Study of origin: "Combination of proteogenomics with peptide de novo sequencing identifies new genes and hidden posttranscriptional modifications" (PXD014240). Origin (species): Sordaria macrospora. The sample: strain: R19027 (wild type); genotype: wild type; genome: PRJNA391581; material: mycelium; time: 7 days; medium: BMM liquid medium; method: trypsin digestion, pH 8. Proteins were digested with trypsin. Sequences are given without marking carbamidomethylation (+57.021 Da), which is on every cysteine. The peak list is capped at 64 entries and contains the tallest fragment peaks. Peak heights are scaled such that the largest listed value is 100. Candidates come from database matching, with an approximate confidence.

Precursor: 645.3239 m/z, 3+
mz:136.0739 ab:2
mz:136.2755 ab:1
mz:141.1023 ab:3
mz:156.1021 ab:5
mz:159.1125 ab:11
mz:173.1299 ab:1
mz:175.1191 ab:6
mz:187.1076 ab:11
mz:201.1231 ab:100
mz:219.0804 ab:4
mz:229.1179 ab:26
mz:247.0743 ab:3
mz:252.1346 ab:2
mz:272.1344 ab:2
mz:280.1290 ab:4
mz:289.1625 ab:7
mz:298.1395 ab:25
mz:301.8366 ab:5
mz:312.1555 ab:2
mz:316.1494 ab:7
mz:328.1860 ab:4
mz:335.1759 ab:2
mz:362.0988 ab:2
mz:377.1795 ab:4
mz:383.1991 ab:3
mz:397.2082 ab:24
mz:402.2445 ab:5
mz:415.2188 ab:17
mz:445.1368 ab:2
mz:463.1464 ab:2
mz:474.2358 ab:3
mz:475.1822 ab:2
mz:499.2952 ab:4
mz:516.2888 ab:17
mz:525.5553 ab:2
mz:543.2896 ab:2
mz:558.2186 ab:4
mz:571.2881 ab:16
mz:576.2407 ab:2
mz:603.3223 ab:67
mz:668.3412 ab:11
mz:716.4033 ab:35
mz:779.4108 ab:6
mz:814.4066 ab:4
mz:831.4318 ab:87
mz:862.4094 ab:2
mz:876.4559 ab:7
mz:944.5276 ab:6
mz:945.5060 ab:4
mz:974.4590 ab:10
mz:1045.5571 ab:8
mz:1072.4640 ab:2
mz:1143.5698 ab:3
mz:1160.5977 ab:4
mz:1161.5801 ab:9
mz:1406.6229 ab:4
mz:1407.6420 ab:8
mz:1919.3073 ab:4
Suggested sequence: DISVIDMDTIDISNLNR
Confidence: 99%
PTMs: none
Explained intensity: 78%
Cleavages seen: 13 of 16
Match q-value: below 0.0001
Source protein: NEDD8-activating enzyme E1 catalytic subunit (SMACR_05822, A0A8S8ZHT9)
Organism: Sordaria macrospora
Stretches of unproven order: D1-I2, I5-M7
Fragment matches: 175.12 [y_1+], 289.16 [y_2+], 402.24 [y_3+], 516.29 [y_4+], 603.32 [y_5+], 716.40 [y_6+], 831.43 [y_7+], 944.53 [y_8+], 1045.56 [y_9+], 1160.60 [y_10+], 229.12 [b_2+], 316.15 [b_3+], 415.22 [b_4+], 272.13 [y_2-NH3+], 814.41 [y_7-NH3+], 1143.57 [y_10-NH3+], 298.14 [b_3-H2O+], 397.21 [b_4-H2O+], 201.12 [a_2+], 159.11 [int SV-CO], 187.11 [int SV], 219.08 [int DM-CO], 247.07 [int DM], 328.19 [int VID], 362.10 [int DMD], 463.15 [int DMDT], 475.18 [int IDMD]